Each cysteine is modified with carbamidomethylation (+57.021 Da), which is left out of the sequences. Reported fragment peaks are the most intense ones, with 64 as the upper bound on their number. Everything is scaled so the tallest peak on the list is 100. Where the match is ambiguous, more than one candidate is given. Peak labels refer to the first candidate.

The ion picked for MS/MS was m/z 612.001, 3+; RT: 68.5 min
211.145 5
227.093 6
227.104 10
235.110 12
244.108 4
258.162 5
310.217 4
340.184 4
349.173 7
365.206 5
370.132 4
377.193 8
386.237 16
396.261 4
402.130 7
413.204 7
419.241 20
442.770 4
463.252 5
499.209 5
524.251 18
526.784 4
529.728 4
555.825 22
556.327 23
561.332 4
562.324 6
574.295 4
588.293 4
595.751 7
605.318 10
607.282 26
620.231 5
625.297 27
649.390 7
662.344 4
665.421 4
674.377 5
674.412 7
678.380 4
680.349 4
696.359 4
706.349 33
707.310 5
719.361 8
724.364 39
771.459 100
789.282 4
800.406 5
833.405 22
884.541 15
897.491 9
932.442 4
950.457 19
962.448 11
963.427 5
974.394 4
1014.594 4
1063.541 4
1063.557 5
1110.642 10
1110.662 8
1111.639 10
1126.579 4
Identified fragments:
349.173: y3+
561.332: y5+
674.412: y6+
771.459: y7+
386.237: y7++
884.541: y8+
442.770: y8++
1110.642: y10+
555.825: y10++
524.251: b5+
625.297: b6+
724.364: b7+
950.457: b9+
1063.541: b10+
377.193: b4-H2O+
607.282: b6-H2O+
706.349: b7-H2O+
932.442: b9-H2O+
211.145: IP internal
227.104: PE internal
649.390: PEIPLV internal
556.327: y10++ 13C
1111.639: y10+ 13C
Best candidate: GHSIETVPEIPLVLSDK - secure, 99%
Formula: C82H136N20O27; Calculated monoisotopic mass: 1832.9884 Da; Bond coverage: 8 of 16; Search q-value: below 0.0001; Measured neutral mass: 1832.981 Da; Order not fixed by the main ion series: G1-E5, P8-E9, V13-L14, S15-K17

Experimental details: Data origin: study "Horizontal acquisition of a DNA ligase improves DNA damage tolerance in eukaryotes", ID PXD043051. The biological material was derived from Adineta vaga. Recorded for this sample: material: whole animal soluble protein extract. The proteins had been digested by trypsin. The data come from timsTOF Pro.